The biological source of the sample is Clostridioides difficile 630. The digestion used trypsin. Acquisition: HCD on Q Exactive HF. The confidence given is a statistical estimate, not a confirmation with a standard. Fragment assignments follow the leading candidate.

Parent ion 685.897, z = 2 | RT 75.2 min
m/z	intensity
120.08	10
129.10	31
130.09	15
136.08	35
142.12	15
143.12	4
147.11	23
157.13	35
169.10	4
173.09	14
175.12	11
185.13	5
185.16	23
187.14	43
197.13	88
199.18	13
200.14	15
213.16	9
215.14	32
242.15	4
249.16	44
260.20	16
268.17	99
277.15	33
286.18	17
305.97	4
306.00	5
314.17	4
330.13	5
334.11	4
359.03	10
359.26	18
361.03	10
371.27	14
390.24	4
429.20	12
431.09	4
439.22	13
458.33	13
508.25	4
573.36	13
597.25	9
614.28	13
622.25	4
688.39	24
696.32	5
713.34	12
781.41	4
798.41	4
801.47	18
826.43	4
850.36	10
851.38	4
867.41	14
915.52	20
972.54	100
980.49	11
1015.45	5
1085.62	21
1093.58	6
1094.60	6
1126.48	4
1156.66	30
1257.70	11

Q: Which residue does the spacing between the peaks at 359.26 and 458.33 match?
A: The spacing comes out at 99.07. That corresponds to valine (V), residue mass 99.07.

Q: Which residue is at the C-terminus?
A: Lysine, K.

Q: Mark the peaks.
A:
147.11,y1 +K
260.20,y2 +I
359.26,y3 +V
458.33,y4 +V
573.36,y5 +D
688.39,y6 +D
801.47,y7 +I
915.52,y8 +N
972.54,y9 +G
1085.62,y10 +I
1156.66,y11 +A
1257.70,y12 +T
215.14,b2 +IT
286.18,b3 +A
129.10,y1-H2O
130.09,y1-NH3
197.13,b2-H2O
268.17,b3-H2O
781.41,b8-NH3
187.14,a2
157.13,internal-AI-CO
173.09,internal-TA
185.13,internal-AI
185.16,internal-VI-CO
213.16,internal-VI
242.15,internal-AIG
314.17,internal-DVV
330.13,internal-DDV
429.20,internal-DDVV

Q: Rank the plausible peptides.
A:
1. ITAIGNIDDVVIK | very high, 99%